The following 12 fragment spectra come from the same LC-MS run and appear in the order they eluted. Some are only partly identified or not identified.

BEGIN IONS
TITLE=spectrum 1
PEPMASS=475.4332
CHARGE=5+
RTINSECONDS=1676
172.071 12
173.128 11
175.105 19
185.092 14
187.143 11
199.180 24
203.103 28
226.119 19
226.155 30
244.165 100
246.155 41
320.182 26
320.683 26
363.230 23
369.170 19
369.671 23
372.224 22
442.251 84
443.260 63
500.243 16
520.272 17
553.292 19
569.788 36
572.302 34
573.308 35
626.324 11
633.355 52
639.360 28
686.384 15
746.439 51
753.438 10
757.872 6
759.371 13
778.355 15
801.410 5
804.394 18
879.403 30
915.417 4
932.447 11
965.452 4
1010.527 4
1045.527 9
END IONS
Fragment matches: 804.394 (y7), 932.447 (y8), 1045.527 (y9), 759.371 (y13 2+), 500.243 (b4), 915.417 (y8-NH3), 226.119 (b2-NH3)
Assignment: NKEQMPQTFSHLQGSNDKQR [strong, 90%]
Formula: C98H157N33O34S

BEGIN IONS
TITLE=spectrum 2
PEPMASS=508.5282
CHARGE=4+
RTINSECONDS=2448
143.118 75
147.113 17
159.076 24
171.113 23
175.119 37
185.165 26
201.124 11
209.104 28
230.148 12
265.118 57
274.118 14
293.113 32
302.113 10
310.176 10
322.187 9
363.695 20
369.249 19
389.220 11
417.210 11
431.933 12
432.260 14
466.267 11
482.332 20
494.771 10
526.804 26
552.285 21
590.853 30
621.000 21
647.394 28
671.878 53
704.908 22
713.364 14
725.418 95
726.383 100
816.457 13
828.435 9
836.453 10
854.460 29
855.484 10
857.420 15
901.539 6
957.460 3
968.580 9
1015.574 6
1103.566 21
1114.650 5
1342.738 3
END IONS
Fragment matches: 175.119 (y1), 432.260 (y3), 901.539 (y7), 1015.574 (y8), 1114.650 (y9), 1342.738 (y11), 671.878 (y11 2+), 621.000 (y16 3+), 171.113 (b2), 143.118 (a2), 230.148 (a3)
Assignment: GLSSDTKPMVNLDKLKER [strong, 90%]
Formula: C86H151N25O29S

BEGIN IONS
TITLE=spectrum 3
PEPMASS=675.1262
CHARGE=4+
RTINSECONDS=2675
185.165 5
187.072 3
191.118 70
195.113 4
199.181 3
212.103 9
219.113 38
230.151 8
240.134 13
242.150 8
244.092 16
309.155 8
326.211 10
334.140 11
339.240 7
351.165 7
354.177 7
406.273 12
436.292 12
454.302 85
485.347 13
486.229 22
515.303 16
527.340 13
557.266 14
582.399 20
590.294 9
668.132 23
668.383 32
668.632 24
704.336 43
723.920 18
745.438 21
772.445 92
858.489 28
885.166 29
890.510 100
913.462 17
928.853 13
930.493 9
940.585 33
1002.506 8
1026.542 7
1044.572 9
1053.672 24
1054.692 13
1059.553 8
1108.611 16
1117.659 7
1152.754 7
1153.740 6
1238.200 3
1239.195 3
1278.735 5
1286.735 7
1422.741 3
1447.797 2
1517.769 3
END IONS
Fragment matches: 485.347 (y4), 1278.735 (y12), 723.920 (y14 2+), 772.445 (y15 2+), 515.303 (y15 3+), 913.462 (b8), 1026.542 (b9), 240.134 (b2-H2O), 230.151 (a2)
Assignment: EKENTPTILQPPASYSGTVAKPLKK [strong, 90%]
Formula: C121H201N31O38

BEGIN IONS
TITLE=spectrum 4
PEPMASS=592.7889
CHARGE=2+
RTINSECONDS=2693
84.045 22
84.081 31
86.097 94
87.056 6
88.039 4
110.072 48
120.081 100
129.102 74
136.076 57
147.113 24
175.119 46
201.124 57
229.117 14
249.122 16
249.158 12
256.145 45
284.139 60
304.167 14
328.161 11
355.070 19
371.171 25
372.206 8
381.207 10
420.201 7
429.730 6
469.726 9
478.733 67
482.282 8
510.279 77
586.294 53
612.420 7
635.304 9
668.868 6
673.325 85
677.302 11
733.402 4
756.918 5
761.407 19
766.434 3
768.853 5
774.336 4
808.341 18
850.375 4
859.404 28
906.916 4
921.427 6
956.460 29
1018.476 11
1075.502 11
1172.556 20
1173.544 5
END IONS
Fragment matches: 175.119 (y1), 586.294 (y5), 673.325 (y6), 859.404 (y7), 956.460 (y8), 478.733 (y8 2+), 229.117 (b2), 328.161 (y6-H2O 2+), 469.726 (y8-H2O 2+), 201.124 (a2), 371.171 (internal PWS), 84.045 (imm E-H2O)
Assignment: EVPWSPEQGR [very strong, 99%]
Formula: C52H77N15O17

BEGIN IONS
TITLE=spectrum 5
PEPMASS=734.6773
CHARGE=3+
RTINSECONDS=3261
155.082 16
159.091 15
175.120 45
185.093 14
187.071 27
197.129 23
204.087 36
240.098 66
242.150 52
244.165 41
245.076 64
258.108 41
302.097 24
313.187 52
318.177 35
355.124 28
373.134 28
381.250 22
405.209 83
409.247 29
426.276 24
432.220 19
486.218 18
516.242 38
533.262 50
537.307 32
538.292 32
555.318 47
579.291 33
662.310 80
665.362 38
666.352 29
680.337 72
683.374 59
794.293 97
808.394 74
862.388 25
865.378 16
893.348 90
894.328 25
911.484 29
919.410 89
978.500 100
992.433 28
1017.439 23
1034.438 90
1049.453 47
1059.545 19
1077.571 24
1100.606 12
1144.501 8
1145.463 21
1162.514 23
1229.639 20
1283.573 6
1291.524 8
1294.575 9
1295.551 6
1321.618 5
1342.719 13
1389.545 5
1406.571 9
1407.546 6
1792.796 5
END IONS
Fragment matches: 318.177 (y3), 405.209 (y4), 533.262 (y5), 662.310 (y6), 862.388 (y8), 919.410 (y9), 1034.438 (y10), 1406.571 (y13), 242.150 (b2), 313.187 (b3), 426.276 (b4), 555.318 (b5), 683.374 (b6), 911.484 (b8), 516.242 (y5-NH3), 1145.463 (y11-NH3), 1389.545 (y13-NH3), 409.247 (b4-NH3), 537.307 (b5-H2O), 538.292 (b5-NH3), 665.362 (b6-H2O), 666.352 (b6-NH3), 187.071 (internal GE), 240.098 (internal EQ-H2O), 245.076 (internal DE), 258.108 (internal EQ), 302.097 (internal DGE), 355.124 (internal DEQ-H2O), 373.134 (internal DEQ), 486.218 (internal EQLD)
Assignment: QLALEQLDEQDGEAEQSNGK [very strong, 99%]
Formula: C89H144N26O39

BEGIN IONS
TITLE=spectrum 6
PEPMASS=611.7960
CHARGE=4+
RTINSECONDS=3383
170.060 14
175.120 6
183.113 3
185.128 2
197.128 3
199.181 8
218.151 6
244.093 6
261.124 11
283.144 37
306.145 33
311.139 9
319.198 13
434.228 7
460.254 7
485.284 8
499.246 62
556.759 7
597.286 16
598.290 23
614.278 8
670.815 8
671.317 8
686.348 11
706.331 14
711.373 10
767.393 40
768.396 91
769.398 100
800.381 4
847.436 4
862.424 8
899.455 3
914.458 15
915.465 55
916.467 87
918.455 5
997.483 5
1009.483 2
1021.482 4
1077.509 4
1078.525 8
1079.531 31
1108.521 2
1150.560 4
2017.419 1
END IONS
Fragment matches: 175.120 (y1), 997.483 (y7), 499.246 (y7 2+), 556.759 (y8 2+), 614.278 (y9 2+), 670.815 (y10 2+), 706.331 (y11 2+), 862.424 (y15 2+), 671.317 (y10 2+ isotope)
Assignment: WDQYKGVGVALDDPYENYRR [strong, 90%]
Formula: C110H158N30O34
Probably co-isolated: AAYFGIYDTAK/2 at m/z 610.30, with 218.151 (y2), 306.145 (b3), 319.198 (y3), 434.228 (y4), 597.286 (y5), 767.393 (y7), 914.458 (y8)

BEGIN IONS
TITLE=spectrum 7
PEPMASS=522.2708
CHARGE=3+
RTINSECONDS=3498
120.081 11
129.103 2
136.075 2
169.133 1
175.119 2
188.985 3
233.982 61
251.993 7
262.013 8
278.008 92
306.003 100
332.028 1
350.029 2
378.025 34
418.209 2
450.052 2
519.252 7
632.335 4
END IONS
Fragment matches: 175.119 (y1), 418.209 (y3), 519.252 (y4), 632.335 (y5), 120.081 (imm F)
Assignment: ASSPVTAATFITENR [strong, 90%]
Formula: C67H109N19O24

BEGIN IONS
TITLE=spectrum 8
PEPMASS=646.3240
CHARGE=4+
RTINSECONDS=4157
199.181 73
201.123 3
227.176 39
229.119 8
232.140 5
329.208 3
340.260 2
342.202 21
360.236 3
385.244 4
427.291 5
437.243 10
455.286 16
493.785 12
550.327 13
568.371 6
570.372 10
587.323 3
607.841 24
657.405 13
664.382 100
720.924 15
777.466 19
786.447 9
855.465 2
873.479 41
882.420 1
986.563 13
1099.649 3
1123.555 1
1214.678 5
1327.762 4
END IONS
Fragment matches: 360.236 (y3), 227.176 (b2), 340.260 (b3), 455.286 (b4), 568.371 (b5), 199.181 (a2), 427.291 (a4), 342.202 (internal LID)
Assignment: ILIDIREYWM[+15.9949]DSEGEMKPGRK [weak, 45%]; alternatively ILIDIREYWMDSEGEM[+15.9949]KPGRK [weak, 45%]

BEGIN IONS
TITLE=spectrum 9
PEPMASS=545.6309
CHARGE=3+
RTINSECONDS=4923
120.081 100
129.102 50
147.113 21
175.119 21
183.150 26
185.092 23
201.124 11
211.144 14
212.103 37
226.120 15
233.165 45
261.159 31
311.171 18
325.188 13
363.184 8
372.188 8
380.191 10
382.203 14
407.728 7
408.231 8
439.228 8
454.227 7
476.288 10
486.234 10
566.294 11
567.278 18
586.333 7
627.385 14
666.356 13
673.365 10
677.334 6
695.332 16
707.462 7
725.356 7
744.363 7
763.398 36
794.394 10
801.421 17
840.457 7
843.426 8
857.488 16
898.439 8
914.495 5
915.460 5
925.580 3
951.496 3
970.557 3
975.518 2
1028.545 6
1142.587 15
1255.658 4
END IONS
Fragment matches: 147.113 (y1), 567.278 (y5), 666.356 (y6), 763.398 (y7), 382.203 (y7 2+), 261.159 (b2), 129.102 (y1-H2O), 233.165 (a2), 311.171 (internal PNV), 325.188 (internal LPN), 120.081 (imm F)
Assignment: FILPNVSTPVSDAFK [strong, 90%]
Formula: C77H119N17O22

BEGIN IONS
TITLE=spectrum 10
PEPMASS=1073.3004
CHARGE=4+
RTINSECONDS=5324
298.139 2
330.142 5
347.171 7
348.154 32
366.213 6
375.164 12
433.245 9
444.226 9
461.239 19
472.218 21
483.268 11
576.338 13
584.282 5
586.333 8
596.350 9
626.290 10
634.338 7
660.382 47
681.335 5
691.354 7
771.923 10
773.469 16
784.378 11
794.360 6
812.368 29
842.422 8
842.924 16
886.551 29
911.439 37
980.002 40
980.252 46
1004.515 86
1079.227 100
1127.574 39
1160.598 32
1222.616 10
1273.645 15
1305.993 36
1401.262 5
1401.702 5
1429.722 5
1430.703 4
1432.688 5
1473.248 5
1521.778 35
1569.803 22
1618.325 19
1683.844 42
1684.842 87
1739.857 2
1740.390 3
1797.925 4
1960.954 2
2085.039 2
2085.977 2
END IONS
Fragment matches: 660.382 (y5), 773.469 (y6), 886.551 (y7), 576.338 (y9 2+), 771.923 (y12 2+), 1569.803 (y27 2+), 1618.325 (y28 2+), 1079.227 (y28 3+), 1273.645 (y34 3+), 1305.993 (y35 3+), 375.164 (b4), 472.218 (b5), 626.290 (b7), 812.368 (b8), 911.439 (b9), 794.360 (b8-H2O), 347.171 (a4), 784.378 (a8), 433.245 (internal VYIG), 584.282 (internal PGWVGS)
Assignment: YGGPPPGWVGSPPPSGSEVYIGRLPQDVYEHQLIPLFQR [strong, 90%]
Formula: C200H293N51O55

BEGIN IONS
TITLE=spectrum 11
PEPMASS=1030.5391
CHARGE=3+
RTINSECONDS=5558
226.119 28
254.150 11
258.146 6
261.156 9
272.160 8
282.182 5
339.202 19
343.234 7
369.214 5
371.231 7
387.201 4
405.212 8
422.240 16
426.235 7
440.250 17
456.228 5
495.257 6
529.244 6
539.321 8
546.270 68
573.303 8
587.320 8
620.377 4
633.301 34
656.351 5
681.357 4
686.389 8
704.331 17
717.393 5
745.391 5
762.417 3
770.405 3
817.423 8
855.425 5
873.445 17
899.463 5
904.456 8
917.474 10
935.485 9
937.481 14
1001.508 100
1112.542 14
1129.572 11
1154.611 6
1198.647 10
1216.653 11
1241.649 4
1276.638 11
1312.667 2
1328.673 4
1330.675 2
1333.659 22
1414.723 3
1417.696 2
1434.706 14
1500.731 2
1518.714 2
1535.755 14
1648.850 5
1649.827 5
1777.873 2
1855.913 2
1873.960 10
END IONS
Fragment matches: 261.156 (y2), 546.270 (y5), 633.301 (y6), 704.331 (y7), 817.423 (y8), 904.456 (y9), 1001.508 (y10), 1129.572 (y11), 1276.638 (y12), 1333.659 (y13), 1434.706 (y14), 1535.755 (y15), 1648.850 (y16), 1873.960 (y18), 937.481 (y18 2+), 272.160 (b3), 371.231 (b4), 935.485 (b10), 1216.653 (b13), 529.244 (y5-NH3), 1112.542 (y11-NH3), 1417.696 (y14-NH3), 1518.714 (y15-NH3), 254.150 (b3-H2O), 587.320 (b6-H2O), 686.389 (b7-H2O), 917.474 (b10-H2O), 1198.647 (b13-H2O), 343.234 (a4), 226.119 (internal PQ), 258.146 (internal SAV), 282.182 (internal PLA), 339.202 (internal PQL), 369.214 (internal SPLA), 405.212 (internal SAVF), 426.235 (internal QPSL), 440.250 (internal PQLT), 620.377 (internal PLAPQL)
Assignment: ISAVFSVSGSPLAPQLTTGFQPSLASPGMNK [very strong, 99%]
Formula: C138H221N35O43S

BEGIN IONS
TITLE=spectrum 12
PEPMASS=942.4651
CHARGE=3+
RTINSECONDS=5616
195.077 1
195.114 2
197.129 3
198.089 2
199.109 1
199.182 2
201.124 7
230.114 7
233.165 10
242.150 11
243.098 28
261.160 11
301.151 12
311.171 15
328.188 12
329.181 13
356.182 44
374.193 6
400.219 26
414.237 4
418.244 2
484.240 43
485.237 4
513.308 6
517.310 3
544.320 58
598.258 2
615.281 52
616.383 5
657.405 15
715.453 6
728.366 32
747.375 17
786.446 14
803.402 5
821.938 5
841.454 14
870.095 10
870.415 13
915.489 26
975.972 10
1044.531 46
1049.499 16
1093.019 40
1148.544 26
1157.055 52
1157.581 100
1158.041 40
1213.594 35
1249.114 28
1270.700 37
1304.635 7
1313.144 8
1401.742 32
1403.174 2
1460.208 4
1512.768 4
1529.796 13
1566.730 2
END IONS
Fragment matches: 747.375 (y6), 374.193 (y6 2+), 803.402 (y13 2+), 975.972 (y16 2+), 1049.499 (y17 2+), 1093.019 (y18 2+), 1157.055 (y19 2+), 1213.594 (y20 2+), 1249.114 (y21 2+), 1313.144 (y22 2+), 201.124 (b2), 329.181 (b3), 400.219 (b4), 513.308 (b5), 1148.544 (y19-NH3 2+), 1304.635 (y22-NH3 2+), 311.171 (b3-H2O), 301.151 (internal TQA), 414.237 (internal TQAI)
Assignment: VTQAIQSFCLEKIEEMLDSAERER [strong, 90%]
Formula: C119H197N33O42S2

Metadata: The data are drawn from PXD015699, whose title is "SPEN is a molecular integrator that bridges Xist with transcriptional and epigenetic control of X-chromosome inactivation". Source species: Mus musculus. Recorded for this sample: material: nuclear extract; extract: GFP-trap immunoprecipitate. Cleavage enzyme: trypsin. The spectra come from Q Exactive HF-X, and fragmentation was by HCD.